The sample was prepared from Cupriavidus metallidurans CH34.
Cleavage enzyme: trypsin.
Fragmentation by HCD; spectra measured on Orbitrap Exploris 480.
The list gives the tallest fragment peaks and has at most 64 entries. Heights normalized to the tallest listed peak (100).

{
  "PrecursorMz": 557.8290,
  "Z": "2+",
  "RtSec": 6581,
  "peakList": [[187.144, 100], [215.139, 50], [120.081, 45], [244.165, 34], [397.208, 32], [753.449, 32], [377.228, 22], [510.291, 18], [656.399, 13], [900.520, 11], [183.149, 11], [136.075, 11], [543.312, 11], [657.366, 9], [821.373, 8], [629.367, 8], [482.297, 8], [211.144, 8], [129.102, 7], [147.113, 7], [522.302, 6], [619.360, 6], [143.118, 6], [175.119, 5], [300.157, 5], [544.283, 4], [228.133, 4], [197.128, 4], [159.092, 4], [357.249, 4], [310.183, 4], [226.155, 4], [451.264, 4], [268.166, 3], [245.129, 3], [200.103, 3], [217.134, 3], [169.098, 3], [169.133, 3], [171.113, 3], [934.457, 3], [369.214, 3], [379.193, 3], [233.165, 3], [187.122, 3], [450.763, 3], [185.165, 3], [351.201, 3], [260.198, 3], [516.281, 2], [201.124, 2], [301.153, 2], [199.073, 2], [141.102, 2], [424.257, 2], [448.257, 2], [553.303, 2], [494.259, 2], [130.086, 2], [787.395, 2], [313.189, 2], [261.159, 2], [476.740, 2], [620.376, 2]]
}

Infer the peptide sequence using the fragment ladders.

Precursor: m/z 557.8290; charge: 2+; neutral mass: 1113.643 Da.

y ladder from the C-terminus, baseline water + proton = 19.018:
y1 147.113: +128.095 = K
y2 244.165: +97.052 = P
y3 357.249: +113.084 = L/I
y 543.312: +186.063 = a gap, perhaps W, or A + D, or E + G
y 656.399: +113.087 = L/I
y 753.449: +97.050 = P
y 900.520: +147.071 = F
The gap from the last y ion to the whole peptide (MH+) is 214.13, which corresponds to a gap, perhaps L/I + T

b series | from N-terminus | start H+ (1.007):
b2 215.139: +214.132 = a gap, perhaps L/I + T
b 629.367: +414.228 = a stretch that the mass alone does not identify

b 629.367 plus y 543.312 differs from the neutral mass plus two protons by 57.02 = G
b 629.367 plus y 357.249 differs from the neutral mass plus two protons by 129.04 = E

What the steps support is [214.132]FPLGELPK; they leave the rest open. Mass does not tell L from I, so L stands for either.

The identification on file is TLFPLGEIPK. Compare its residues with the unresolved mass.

Gap 214.132 -> TL (214.132)
Total: 1113.643 Da calculated, 1113.643 Da from the precursor.

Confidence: 99%
Ions assigned: 147.113 is y1+, 244.165 is y2+, 357.249 is y3+, 543.312 is y5+, 656.399 is y6+, 753.449 is y7+, 377.228 is y7++, 900.520 is y8+, 450.763 is y8++, 215.139 is b2+, 629.367 is b6+, 129.102 is y1-H2O+, 130.086 is y1-NH3+, 226.155 is y2-H2O+, 197.128 is b2-H2O+, 187.144 is a2+, 143.118 is LG-CO internal, 171.113 is LG internal, 183.149 is PL-CO internal, 211.144 is PL internal, 217.134 is FP-CO internal, 233.165 is LF-CO internal, 245.129 is FP internal, 261.159 is LF internal, 268.166 is PLG internal, 300.157 is LGE internal, 397.208 is PLGE internal, 510.291 is PLGEI internal, 120.081 is imm. F